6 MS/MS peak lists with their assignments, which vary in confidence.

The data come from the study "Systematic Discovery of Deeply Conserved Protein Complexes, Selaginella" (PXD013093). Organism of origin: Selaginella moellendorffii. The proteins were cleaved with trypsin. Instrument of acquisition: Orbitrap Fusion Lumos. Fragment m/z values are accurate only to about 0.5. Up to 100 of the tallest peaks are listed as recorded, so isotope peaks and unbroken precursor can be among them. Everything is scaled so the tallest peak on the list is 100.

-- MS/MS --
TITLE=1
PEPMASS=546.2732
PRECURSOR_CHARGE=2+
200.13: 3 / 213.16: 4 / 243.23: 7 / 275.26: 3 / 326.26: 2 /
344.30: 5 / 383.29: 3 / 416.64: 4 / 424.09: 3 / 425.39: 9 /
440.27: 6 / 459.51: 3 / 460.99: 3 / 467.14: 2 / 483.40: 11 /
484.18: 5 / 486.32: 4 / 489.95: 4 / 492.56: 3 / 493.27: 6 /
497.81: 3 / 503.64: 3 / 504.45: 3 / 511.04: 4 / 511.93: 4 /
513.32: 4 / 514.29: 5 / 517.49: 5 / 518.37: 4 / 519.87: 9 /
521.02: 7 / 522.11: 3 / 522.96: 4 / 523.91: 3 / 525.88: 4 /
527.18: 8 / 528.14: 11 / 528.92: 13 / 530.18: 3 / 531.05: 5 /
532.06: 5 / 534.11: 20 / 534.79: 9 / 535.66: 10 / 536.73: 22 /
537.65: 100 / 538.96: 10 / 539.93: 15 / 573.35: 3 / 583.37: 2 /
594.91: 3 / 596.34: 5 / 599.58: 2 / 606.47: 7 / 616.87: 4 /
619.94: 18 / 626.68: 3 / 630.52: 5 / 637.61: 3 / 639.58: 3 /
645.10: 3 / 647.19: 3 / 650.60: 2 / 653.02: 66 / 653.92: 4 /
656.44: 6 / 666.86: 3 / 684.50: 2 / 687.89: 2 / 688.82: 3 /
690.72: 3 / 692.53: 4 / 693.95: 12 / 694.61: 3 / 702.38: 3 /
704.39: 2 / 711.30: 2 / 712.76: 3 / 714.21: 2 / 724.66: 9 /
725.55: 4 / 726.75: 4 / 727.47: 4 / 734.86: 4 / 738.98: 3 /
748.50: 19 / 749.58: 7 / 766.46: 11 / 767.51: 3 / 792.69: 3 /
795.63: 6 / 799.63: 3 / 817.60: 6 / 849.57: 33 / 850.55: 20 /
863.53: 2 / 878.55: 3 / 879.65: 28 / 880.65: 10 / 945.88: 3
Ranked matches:
  LETPNFDQK (probable, 85%)
Identified fragments:
243.23	b_2
275.26	y_2
344.30	b_3
425.39	y_7++
537.65	prec-H2O++
684.50	b_6-H2O
702.38	b_6
748.50	y_6
749.58	y_6 M+1
817.60	b_7
849.57	y_7
850.55	y_7 M+1

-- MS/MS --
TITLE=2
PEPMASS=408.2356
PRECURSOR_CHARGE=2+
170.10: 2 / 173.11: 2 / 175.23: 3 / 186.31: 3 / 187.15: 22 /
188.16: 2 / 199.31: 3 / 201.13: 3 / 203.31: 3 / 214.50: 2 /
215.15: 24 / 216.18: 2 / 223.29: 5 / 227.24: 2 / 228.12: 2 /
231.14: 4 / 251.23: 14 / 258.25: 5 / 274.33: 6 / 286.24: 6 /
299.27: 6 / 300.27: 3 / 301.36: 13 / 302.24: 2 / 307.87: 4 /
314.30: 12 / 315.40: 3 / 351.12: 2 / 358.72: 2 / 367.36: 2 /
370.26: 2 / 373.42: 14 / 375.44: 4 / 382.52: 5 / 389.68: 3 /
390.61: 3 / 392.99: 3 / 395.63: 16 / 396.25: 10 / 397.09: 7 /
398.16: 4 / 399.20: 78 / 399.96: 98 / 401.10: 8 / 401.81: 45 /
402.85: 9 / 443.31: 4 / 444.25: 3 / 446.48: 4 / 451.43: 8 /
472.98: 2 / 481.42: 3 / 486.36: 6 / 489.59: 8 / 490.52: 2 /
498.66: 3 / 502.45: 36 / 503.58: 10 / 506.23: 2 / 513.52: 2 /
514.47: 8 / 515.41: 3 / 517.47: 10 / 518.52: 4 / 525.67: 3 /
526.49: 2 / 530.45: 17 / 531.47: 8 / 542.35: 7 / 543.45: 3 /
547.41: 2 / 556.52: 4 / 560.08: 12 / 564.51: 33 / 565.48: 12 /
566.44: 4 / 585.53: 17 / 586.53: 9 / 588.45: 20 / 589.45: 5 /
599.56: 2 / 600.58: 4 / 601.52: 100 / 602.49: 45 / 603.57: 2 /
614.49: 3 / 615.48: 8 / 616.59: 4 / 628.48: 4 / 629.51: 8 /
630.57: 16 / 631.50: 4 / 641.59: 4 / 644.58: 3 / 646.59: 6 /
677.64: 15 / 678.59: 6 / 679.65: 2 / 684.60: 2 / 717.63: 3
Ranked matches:
  DVVEVVR (likely, 70%)
Identified fragments:
175.23	y_1
187.15	a_2
215.15	b_2
274.33	y_2
301.36	y_5++
314.30	b_3
373.42	y_3
399.20	prec-H2O++
443.31	b_4
502.45	y_4
503.58	y_4 M+1
542.35	b_5
543.45	b_5 M+1
601.52	y_5
602.49	y_5 M+1

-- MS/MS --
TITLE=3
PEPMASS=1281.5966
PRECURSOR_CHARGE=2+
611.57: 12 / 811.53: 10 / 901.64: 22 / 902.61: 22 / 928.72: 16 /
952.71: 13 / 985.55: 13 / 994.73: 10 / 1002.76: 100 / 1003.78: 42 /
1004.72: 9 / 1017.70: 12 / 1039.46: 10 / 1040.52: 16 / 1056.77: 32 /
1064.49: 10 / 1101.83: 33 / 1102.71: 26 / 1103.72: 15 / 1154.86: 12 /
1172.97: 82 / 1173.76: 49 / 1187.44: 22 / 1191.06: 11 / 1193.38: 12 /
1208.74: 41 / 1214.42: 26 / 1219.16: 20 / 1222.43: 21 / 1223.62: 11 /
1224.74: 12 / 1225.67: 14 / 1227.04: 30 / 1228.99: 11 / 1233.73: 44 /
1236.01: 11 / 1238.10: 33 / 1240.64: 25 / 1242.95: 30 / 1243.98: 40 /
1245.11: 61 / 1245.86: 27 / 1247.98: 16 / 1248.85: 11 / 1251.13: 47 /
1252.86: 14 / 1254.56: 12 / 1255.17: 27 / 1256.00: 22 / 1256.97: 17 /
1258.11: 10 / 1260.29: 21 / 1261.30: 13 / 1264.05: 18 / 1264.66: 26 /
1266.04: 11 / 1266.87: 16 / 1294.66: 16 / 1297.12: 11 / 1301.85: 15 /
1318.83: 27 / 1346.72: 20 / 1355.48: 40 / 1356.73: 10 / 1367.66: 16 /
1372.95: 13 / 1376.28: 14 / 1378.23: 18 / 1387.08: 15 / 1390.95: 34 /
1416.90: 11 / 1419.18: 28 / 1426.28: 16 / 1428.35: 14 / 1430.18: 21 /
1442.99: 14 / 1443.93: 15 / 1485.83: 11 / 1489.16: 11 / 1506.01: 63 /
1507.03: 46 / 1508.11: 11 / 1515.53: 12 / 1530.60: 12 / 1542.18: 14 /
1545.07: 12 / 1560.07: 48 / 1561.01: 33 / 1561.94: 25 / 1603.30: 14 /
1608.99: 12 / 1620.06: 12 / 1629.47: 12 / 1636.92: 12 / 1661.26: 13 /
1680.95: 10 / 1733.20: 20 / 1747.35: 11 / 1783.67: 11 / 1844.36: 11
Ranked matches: no confident match

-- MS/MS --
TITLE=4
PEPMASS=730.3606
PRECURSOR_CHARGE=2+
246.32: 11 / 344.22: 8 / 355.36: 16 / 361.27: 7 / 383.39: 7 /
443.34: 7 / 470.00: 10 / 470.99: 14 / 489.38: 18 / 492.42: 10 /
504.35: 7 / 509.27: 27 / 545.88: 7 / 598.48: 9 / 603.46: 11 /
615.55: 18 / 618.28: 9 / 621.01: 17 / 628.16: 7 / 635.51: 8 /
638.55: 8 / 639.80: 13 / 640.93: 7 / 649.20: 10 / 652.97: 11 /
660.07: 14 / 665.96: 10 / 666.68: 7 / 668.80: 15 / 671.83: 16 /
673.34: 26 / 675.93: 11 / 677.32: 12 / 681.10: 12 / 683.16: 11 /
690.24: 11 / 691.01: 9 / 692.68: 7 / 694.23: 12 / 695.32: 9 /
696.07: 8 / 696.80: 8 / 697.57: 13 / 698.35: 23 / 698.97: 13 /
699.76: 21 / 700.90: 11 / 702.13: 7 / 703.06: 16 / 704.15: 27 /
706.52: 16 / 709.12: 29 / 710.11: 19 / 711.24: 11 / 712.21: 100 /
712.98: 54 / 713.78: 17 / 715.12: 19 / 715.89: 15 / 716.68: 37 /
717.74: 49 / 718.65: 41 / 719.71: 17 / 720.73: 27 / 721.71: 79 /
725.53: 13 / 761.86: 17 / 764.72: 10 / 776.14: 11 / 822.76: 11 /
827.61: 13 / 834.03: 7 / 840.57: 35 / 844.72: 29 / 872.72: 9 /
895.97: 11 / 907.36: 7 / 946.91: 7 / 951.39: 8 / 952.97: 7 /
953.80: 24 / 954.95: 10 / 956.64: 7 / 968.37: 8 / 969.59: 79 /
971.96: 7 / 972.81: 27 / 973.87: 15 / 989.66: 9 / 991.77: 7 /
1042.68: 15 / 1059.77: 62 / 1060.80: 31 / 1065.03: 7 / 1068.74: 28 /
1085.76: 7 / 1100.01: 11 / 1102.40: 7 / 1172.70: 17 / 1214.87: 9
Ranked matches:
  ETGISQQNLQDAR (confident, 99%)
Identified fragments:
246.32	y_2
361.27	y_3
383.39	b_4-H2O
489.38	y_4
598.48	b_6-H2O
615.55	y_11++
716.68	y_6
721.71	prec-H2O++
840.57	b_8-H2O
844.72	y_7
953.80	b_9-H2O
954.95	b_9-H2O M+1
971.96	b_9
972.81	y_8
973.87	y_8 M+1
1059.77	y_9
1060.80	y_9 M+1
1172.70	y_10
1214.87	b_11

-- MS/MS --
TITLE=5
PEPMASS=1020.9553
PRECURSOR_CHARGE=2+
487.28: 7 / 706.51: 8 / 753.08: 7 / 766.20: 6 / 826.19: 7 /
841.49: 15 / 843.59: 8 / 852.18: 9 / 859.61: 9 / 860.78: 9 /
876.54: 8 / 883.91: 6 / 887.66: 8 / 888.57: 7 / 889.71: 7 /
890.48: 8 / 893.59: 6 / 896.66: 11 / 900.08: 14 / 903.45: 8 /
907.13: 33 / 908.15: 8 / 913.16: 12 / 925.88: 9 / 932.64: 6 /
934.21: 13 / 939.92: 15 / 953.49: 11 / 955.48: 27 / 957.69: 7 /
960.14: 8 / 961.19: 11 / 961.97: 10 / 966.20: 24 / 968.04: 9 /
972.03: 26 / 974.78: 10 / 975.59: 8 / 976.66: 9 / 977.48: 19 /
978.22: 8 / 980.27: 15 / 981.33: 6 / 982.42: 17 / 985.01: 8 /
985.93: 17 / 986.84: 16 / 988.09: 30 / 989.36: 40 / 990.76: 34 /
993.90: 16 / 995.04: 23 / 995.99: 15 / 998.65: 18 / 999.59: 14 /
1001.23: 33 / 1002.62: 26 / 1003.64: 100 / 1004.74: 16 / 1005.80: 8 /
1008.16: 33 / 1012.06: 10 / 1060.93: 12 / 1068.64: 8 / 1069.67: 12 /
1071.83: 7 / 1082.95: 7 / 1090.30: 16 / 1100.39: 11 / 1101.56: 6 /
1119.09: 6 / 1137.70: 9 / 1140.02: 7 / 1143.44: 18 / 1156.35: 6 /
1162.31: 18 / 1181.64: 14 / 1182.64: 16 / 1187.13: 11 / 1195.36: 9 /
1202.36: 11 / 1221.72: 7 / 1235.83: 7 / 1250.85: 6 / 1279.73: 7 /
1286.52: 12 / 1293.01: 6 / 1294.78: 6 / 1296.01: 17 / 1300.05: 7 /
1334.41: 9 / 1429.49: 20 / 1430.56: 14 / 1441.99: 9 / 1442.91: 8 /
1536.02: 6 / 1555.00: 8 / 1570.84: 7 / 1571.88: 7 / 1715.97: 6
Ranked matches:
  TQLQEM(+15.99)LNNM(+15.99)TEDGAWK (possible, 45%)
Identified fragments:
843.59	b_7-NH3
953.49	y_8
1012.06	prec-H2O++
1181.64	y_10
1570.84	y_13
1571.88	y_13 M+1

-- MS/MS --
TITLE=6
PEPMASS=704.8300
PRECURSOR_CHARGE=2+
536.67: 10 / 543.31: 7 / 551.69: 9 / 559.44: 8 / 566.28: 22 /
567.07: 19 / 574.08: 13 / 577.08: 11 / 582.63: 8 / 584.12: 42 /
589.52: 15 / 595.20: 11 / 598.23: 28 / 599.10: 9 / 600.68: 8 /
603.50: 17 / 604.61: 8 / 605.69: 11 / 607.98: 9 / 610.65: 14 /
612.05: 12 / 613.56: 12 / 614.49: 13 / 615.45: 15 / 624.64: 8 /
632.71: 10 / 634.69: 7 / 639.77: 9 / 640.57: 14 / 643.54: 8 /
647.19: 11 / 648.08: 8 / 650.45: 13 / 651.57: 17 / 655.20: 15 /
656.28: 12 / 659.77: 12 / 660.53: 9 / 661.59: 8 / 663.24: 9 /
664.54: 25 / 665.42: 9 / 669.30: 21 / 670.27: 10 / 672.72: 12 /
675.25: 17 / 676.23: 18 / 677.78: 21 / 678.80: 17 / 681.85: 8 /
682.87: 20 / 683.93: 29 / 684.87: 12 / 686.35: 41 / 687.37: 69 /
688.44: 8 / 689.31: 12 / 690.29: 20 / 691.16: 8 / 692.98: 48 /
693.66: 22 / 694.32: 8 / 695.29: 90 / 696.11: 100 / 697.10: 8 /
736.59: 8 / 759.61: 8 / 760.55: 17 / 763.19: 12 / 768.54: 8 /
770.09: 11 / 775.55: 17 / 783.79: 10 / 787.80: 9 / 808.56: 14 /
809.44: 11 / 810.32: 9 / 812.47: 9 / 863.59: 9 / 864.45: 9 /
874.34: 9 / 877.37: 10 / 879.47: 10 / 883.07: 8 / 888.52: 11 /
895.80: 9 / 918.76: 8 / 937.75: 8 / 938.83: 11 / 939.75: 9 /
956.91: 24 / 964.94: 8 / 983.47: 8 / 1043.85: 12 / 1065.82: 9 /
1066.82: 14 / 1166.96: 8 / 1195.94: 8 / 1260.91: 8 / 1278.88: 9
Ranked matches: unidentified